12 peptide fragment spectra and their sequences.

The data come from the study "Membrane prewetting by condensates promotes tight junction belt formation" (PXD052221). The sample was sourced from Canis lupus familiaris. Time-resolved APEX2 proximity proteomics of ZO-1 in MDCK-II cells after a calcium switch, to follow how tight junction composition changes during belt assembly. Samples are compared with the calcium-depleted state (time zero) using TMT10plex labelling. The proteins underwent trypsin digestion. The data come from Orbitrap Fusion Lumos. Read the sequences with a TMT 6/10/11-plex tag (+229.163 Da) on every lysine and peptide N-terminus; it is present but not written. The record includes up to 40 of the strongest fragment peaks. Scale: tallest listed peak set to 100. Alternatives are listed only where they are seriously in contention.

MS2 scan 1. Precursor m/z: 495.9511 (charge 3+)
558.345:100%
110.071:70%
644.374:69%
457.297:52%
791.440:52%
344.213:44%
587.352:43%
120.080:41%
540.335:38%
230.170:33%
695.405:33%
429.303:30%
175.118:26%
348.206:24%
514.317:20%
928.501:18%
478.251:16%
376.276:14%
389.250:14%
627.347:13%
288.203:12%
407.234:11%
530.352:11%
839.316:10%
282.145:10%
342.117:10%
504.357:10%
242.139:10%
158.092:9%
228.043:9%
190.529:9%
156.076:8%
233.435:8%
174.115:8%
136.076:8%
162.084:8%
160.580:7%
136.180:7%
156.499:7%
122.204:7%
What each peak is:
175.118 y(1)+
288.203 y(2)+
389.250 y(3)+
587.352 y(5)+
644.374 y(6)+
791.440 y(7)+
928.501 y(8)+
344.213 b(1)+
457.297 b(2)+
558.345 b(3)+
695.405 b(4)+
348.206 b(4)++
158.092 y(1)-NH3+
627.347 y(6)-NH3+
540.335 b(3)-H2O+
429.303 a(2)+
530.352 a(3)+
110.071 imm(H)
120.080 imm(F)
230.170 cleaved tag
Peptide candidates:
  NITHFGPTTLR	firm
PTMs: only the fixed ones

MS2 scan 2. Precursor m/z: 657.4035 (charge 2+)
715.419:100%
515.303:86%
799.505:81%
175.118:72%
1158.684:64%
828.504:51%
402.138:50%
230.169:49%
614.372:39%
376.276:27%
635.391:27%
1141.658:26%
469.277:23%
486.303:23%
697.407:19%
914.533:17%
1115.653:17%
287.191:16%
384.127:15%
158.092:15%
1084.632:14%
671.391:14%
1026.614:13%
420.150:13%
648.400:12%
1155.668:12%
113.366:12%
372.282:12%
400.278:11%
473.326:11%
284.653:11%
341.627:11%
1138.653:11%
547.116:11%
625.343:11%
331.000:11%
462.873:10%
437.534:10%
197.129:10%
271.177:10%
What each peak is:
175.118 y(1)+
486.303 y(4)+
799.505 y(7)+
914.533 y(8)+
287.191 b(1)+
400.278 b(2)+
515.303 b(3)+
614.372 b(4)+
715.419 b(5)+
828.504 b(6)+
1026.614 b(8)+
158.092 y(1)-NH3+
271.177 y(2)-NH3+
469.277 y(4)-NH3+
697.407 b(5)-H2O+
372.282 a(2)+
648.400 p-H2O++
230.169 cleaved tag
Peptide candidates:
  GLDVTLPTLR	firm
PTMs: only the fixed ones

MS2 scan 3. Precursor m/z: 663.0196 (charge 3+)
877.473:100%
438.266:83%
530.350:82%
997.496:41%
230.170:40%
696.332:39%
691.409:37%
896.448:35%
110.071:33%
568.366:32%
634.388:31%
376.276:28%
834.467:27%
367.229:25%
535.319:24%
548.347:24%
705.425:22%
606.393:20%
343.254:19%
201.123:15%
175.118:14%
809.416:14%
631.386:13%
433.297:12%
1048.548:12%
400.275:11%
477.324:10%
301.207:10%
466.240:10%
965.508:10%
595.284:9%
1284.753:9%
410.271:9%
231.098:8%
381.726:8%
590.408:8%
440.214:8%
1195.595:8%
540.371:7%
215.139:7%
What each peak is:
175.118 y(1)+
466.240 y(3)+
595.284 y(4)+
696.332 y(5)+
809.416 y(6)+
896.448 y(7)+
997.496 y(8)+
367.229 b(1)+
438.266 b(2)+
535.319 b(3)+
634.388 b(4)+
691.409 b(5)+
381.726 b(6)++
877.473 b(7)+
440.214 y(7)-NH3++
410.271 a(2)+
606.393 a(4)+
201.123 SI internal
215.139 IT internal
231.098 TE internal
110.071 imm(H)
230.170 cleaved tag
Peptide candidates:
  HAPVGADITSITEQYR	firm
PTMs: only the fixed ones

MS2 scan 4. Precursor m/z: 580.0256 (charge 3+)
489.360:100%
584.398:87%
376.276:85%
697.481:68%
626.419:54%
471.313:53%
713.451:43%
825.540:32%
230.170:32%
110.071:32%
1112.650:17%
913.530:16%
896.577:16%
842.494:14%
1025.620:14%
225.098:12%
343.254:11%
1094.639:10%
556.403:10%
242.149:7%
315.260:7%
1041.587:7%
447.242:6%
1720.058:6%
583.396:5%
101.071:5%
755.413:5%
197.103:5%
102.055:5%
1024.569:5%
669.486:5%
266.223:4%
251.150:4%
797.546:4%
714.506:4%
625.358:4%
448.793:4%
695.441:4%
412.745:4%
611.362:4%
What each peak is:
376.276 y(1)+
489.360 y(2)+
626.419 y(3)+
713.451 y(4)+
842.494 y(5)+
913.530 y(6)+
1041.587 y(7)+
343.254 b(1)+
471.313 b(2)+
584.398 b(3)+
697.481 b(4)+
825.540 b(5)+
896.577 b(6)+
1025.620 b(7)+
1112.650 b(8)+
625.358 b(9)++
695.441 y(4)-H2O+
412.745 y(5)-H2O++
1024.569 y(7)-NH3+
1094.639 b(8)-H2O+
315.260 a(1)+
556.403 a(3)+
669.486 a(4)+
797.546 a(5)+
197.103 SH-CO internal
225.098 SH internal
242.149 QL internal
251.150 HL internal
101.071 imm(Q)
102.055 imm(E)
110.071 imm(H)
230.170 cleaved tag
Peptide candidates:
  IQLLQAESHLK	firm
PTMs: only the fixed ones

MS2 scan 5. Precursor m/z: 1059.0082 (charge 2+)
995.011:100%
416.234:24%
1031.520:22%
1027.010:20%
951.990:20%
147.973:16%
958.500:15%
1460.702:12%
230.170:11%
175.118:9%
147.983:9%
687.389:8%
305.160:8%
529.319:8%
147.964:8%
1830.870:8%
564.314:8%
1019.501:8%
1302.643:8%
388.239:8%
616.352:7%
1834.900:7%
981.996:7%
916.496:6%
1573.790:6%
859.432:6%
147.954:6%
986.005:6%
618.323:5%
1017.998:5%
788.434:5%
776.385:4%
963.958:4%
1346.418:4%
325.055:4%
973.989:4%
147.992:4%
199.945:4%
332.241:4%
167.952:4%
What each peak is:
175.118 y(1)+
564.314 y(4)+
416.234 b(2)+
529.319 b(3)+
616.352 b(4)+
687.389 b(5)+
788.434 b(6)+
916.496 b(7)+
1031.520 b(8)+
305.160 y(2)-NH3+
388.239 a(2)+
1027.010 p-CH4SO++
230.170 cleaved tag
Peptide candidates:
  GEISATQDVM(+15.99)M(+15.99)EEIFR	firm
PTMs: oxidation on M10 and oxidation on M11

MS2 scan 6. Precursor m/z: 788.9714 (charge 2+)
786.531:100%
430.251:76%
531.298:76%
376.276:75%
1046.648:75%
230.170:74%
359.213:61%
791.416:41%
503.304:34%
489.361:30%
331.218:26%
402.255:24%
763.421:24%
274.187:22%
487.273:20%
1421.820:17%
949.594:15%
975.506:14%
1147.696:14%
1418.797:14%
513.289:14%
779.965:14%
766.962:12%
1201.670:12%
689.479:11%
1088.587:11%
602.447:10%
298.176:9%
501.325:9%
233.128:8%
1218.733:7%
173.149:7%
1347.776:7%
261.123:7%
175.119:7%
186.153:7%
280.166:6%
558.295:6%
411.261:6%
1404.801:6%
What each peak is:
376.276 y(1)+
489.361 y(2)+
602.447 y(3)+
689.479 y(4)+
786.531 y(5)+
949.594 y(6)+
1046.648 y(7)+
1147.696 y(8)+
1218.733 y(9)+
359.213 b(1)+
430.251 b(2)+
531.298 b(3)+
791.416 b(5)+
975.506 b(7)+
1088.587 b(8)+
1201.670 b(9)+
513.289 b(3)-H2O+
331.218 a(1)+
402.255 a(2)+
503.304 a(3)+
763.421 a(5)+
779.965 p-H2O++
233.128 PY-CO internal
261.123 PY internal
280.166 PSL-H2O internal
298.176 PSL internal
411.261 PSLI internal
558.295 PYPSL internal
230.170 cleaved tag
Peptide candidates:
  EATPYPSLIK	firm
PTMs: only the fixed ones

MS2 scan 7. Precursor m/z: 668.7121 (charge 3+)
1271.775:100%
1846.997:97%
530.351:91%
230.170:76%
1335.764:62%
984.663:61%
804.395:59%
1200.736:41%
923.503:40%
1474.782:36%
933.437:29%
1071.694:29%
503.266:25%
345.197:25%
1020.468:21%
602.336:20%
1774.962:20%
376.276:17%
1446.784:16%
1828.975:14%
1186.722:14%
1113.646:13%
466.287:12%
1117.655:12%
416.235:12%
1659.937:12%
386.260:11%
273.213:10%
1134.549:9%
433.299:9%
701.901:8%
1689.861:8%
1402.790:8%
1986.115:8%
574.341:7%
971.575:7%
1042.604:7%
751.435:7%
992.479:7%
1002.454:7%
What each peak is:
376.276 y(1)+
433.299 y(2)+
530.351 y(3)+
984.663 y(5)+
1071.694 y(6)+
1200.736 y(7)+
1402.790 y(9)+
701.901 y(9)++
751.435 y(10)++
1659.937 y(12)+
345.197 b(1)+
416.235 b(2)+
503.266 b(3)+
602.336 b(4)+
804.395 b(6)+
933.437 b(7)+
1020.468 b(8)+
1474.782 b(10)+
1002.454 b(8)-H2O+
574.341 a(4)+
992.479 a(8)+
1446.784 a(10)+
230.170 cleaved tag
Peptide candidates:
  DASVSDESPKPGK	firm
PTMs: only the fixed ones

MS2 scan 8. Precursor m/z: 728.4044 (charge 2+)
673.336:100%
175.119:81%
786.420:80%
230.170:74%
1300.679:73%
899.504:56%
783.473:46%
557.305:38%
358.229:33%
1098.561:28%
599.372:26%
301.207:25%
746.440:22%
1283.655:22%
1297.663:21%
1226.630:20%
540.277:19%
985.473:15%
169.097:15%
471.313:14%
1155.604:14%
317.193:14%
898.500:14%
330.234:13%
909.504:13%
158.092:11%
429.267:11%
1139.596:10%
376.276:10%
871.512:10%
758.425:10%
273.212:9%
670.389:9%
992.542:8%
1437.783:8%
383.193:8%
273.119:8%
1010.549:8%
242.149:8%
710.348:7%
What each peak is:
175.119 y(1)+
557.305 y(5)+
670.389 y(6)+
783.473 y(7)+
898.500 y(8)+
1155.604 y(10)+
301.207 b(1)+
429.267 b(2)+
673.336 b(4)+
786.420 b(5)+
899.504 b(6)+
158.092 y(1)-NH3+
273.119 y(2)-NH3+
540.277 y(5)-NH3+
273.212 a(1)+
758.425 a(5)+
871.512 a(6)+
169.097 PA internal
383.193 PAVD internal
230.170 cleaved tag
Peptide candidates:
  AQEDLIPAVDR	firm
PTMs: only the fixed ones

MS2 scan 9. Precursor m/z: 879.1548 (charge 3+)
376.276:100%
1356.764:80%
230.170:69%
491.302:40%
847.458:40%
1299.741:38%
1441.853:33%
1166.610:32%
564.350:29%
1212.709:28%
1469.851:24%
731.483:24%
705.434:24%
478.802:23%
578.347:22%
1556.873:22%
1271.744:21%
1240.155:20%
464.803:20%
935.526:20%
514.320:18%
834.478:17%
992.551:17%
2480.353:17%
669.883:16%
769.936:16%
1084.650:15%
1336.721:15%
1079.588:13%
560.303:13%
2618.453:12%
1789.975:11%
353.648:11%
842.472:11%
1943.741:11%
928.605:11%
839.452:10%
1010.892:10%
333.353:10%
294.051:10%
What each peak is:
376.276 y(1)+
491.302 y(2)+
705.434 y(4)+
834.478 y(5)+
935.526 y(6)+
992.551 y(7)+
1079.588 y(8)+
1166.610 y(9)+
1336.721 y(11)+
731.483 b(3)+
478.802 b(6)++
514.320 b(7)++
1084.650 b(8)+
578.347 b(9)++
1212.709 b(10)+
1299.741 b(11)+
1356.764 b(12)+
1469.851 b(13)+
1556.873 b(14)+
669.883 b(12)-H2O++
769.936 b(14)-H2O++
1271.744 a(11)+
1441.853 a(13)+
230.170 cleaved tag
Peptide candidates:
  GSKPGAAGAGSGLSSGTETLDK	firm
PTMs: only the fixed ones

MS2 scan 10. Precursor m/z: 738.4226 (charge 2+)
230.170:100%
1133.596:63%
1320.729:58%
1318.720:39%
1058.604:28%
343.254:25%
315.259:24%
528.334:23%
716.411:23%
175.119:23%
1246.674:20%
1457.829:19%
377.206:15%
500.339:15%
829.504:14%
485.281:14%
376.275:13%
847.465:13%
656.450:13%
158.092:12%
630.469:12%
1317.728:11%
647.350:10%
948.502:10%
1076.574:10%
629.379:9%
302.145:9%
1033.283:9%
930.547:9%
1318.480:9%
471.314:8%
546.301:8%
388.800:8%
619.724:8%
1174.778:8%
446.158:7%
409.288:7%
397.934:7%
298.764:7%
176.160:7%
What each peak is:
175.119 y(1)+
546.301 y(6)+
647.350 y(7)+
847.465 y(9)+
948.502 y(10)+
1076.574 y(11)+
1133.596 y(12)+
343.254 b(1)+
528.334 b(3)+
629.379 b(4)+
829.504 b(6)+
930.547 b(7)+
1058.604 b(9)+
158.092 y(1)-NH3+
302.145 y(3)-NH3+
315.259 a(1)+
500.339 a(3)+
230.170 cleaved tag
Peptide candidates:
  LGQTTVTGAVSGR	firm
PTMs: only the fixed ones

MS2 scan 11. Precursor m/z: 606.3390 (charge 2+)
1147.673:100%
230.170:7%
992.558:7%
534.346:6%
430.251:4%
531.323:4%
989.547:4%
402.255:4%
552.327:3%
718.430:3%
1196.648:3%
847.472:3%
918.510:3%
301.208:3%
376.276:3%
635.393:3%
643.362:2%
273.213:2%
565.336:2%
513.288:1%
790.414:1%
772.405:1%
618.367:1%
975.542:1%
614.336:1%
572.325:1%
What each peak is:
376.276 y(1)+
534.346 y(3)+
635.393 y(4)+
301.208 b(1)+
430.251 b(2)+
618.367 y(4)-NH3+
718.430 y(5)-CH4SO+
847.472 y(6)-CH4SO+
513.288 b(3)-CH4SO+
614.336 b(4)-CH4SO+
772.405 b(6)-CH4SO+
273.213 a(1)+
402.255 a(2)+
230.170 cleaved tag
Peptide candidates:
  AEM(+15.99)TGTK	good
PTMs: oxidation on M3

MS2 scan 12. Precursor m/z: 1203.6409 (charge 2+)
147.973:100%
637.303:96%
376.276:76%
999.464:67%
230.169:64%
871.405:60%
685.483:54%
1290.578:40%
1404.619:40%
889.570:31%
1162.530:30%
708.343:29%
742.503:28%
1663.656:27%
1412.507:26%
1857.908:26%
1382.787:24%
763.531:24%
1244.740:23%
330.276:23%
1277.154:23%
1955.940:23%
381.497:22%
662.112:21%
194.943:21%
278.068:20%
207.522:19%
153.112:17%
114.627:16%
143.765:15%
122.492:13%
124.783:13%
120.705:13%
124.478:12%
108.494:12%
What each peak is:
376.276 y(1)+
685.483 y(4)+
742.503 y(5)+
889.570 y(6)+
637.303 b(3)+
708.343 b(4)+
871.405 b(5)+
999.464 b(6)+
1162.530 b(7)+
1290.578 b(8)+
1404.619 b(9)+
230.169 cleaved tag
Peptide candidates:
  YEDAYQYQNIFGPLVK	firm
PTMs: only the fixed ones